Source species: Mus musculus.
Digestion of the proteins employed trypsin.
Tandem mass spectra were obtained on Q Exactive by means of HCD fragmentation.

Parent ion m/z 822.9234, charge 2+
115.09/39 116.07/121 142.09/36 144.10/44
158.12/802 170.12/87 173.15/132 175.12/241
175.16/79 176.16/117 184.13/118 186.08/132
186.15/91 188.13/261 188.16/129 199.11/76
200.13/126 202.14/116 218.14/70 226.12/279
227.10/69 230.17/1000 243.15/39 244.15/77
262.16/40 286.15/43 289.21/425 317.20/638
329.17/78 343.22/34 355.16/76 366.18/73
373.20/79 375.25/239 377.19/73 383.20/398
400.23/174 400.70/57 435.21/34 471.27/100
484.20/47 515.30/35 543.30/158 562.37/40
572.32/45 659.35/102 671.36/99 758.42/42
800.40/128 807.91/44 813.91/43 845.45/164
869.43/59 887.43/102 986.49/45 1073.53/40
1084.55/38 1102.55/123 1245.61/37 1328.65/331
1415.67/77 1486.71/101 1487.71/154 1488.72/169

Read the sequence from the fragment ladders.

The precursor appears at m/z 822.9234 with charge 2+; its neutral mass is 1643.832 Da.

The y ladder begins at 19.018 (water plus a proton) and is read from the C-terminus:
y1 175.12: +156.10 = R
y3 400.23: +225.11 = perhaps P + Q (order unknown)
y4 471.27: +71.04 = A
y5 572.32: +101.05 = T
y6 659.35: +87.03 = S
y7 758.42: +99.07 = V
y8 845.45: +87.03 = S
y10 1102.55: +257.10 = perhaps A + W, or C(+57.02) + P, or E + Q (order unknown)
y12 1328.65: +226.10 = perhaps E + P (order unknown)
Step from the last y ion to MH+: 316.19 = S with the terminal +229.16

b series, reading in from the N-terminus, initial value a proton (1.007):
b1 317.20: +316.19 = S with the terminal +229.16
b3 543.30: +226.10 = perhaps E + P (order unknown)
b4 671.36: +128.06 = Q
b5 800.40: +129.04 = E
b6 887.43: +87.03 = S
b7 986.49: +99.06 = V
b8 1073.53: +87.04 = S
b10 1245.61: +172.08 = perhaps A + T (order unknown)
Gap from the last b ion to MH+ - H2O: 381.22 = an unread stretch

Sequence with mass gaps: [+229.1629]-S[gap 226.10]QESVSTA[gap 225.11]R.

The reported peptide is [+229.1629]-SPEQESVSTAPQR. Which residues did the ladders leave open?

PE weighs 226.095, for the gap of 226.10.
PQ weighs 225.111, for the gap of 225.11.
Calculated mass 1643.832 Da; observed 1643.832 Da.

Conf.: 99%
Peak assignments:
ion	m/z
y1	175.12
whole tag	230.17
y2-NH3	286.15
a1	289.21
b1	317.20
int. PEQ	355.16
y3-NH3	383.20
y3	400.23
y4	471.27
int. PEQE	484.20
a3	515.30
b3	543.30
y5	572.32
y6	659.35
b4	671.36
y7	758.42
b5	800.40
precursor-H2O 2+	813.91
y8	845.45
b6-H2O	869.43
b6	887.43
b7	986.49
b8	1073.53
y10	1102.55
b10	1245.61
y12	1328.65